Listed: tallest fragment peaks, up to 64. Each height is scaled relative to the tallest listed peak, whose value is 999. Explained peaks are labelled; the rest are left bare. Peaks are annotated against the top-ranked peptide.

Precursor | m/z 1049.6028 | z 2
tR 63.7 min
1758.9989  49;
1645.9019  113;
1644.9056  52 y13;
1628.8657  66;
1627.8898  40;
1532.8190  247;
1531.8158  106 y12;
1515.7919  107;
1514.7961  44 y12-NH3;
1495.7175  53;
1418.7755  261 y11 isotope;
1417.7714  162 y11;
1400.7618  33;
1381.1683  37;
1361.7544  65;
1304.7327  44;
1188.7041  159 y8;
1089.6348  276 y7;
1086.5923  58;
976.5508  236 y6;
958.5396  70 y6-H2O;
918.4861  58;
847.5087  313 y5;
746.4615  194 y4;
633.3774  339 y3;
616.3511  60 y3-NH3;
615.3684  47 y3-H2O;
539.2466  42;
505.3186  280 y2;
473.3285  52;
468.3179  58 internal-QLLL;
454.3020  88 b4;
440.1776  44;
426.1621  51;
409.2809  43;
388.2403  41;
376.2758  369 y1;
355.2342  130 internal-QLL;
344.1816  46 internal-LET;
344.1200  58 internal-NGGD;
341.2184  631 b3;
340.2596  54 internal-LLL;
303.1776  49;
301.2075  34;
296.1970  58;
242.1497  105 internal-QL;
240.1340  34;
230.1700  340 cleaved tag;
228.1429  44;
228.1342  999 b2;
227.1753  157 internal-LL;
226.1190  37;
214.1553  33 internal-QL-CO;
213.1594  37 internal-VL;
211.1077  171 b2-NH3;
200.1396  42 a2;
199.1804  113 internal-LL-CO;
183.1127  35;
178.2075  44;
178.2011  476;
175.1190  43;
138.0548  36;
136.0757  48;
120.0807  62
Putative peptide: VQLLLNGGDVLETLQEK(+229.16)
Posterior probability: 0.99
Modifications: a TMT 6/10/11-plex tag on K17
Molecular formula: C90[13C]4H161N22[15N]O30
Mass error: +1.2 ppm
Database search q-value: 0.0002
Stretches of unproven order: V1-Q2, G7-D9

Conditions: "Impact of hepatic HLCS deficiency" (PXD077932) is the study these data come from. The sample was obtained from Mus musculus. Sample conditions: run type: fraction series; material: liver; genotype: Hlcs floxed; time: 24 h fasted; tmt mix: eGFP-injected control and iCre-injected Hlcs liver knockout; fraction: 2. Digestion enzyme: trypsin. Which instrument and fragmentation? Orbitrap Fusion Lumos and HCD.